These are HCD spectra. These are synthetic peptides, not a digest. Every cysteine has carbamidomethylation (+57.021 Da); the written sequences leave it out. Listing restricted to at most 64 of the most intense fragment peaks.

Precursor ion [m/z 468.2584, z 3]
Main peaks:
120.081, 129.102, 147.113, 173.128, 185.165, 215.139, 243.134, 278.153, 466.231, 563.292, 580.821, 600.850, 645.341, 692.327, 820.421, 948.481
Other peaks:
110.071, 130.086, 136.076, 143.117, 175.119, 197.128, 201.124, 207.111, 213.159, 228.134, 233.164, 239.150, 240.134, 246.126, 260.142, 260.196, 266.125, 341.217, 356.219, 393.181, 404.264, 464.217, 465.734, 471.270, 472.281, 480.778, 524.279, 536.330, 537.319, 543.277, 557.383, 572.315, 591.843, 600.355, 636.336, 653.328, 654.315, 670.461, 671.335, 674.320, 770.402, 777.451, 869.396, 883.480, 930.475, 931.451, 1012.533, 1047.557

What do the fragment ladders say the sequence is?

Precursor m/z 468.2584 at 3+ works out to 1401.753 Da neutral mass.

Take water plus a proton (19.018) as the start and read the y series from the C-terminus:
y1 147.113: +128.095 = K
y2 278.153: +131.040 = M
y3 393.181: +115.028 = D
y4 464.217: +71.036 = A
y6 692.327: +228.110 = a gap (could be D + L/I, or E + V, or M + P, in either order)
y7 820.421: +128.094 = K
y8 948.481: +128.060 = Q
y9 1047.557: +99.076 = V
Subtract the last y ion from the whole peptide (MH+): 355.20 = residues not identified by this step

The b series goes from the N-terminus, and its starting value is a proton (1.007):
b2 243.134: +242.127 = a gap (could be E + L/I, or K + N, in either order)
b3 356.219: +113.085 = L/I

That gives [242.127 Da]LVQK[228.110 Da]ADMK; these steps do not settle the rest. L = Leu or Ile.

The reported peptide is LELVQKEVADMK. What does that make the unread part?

Gap 242.127 -> LE (242.127)
Gap 228.110 -> EV (228.111)
Peptide mass: 1401.754 Da (calculated).

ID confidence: 99%
Fragment assignments: 129.102 y1-H2O; 130.086 y1-NH3; 147.113 y1; 185.165 int(LV-CO); 213.159 int(LV); 215.139 a2; 228.134 int(VQ); 243.134 b2; 260.142 y2-H2O; 278.153 y2; 341.217 int(LVQ); 356.219 b3; 393.181 y3; 464.217 y4; 465.734 y8-H2O^2+; 466.231 y8-NH3^2+; 524.279 y9^2+; 580.821 y10^2+; 636.336 y11-H2O^2+; 645.341 y11^2+; 674.320 y6-H2O; 692.327 y6; 820.421 y7; 930.475 y8-H2O; 931.451 y8-NH3; 948.481 y8; 1047.557 y9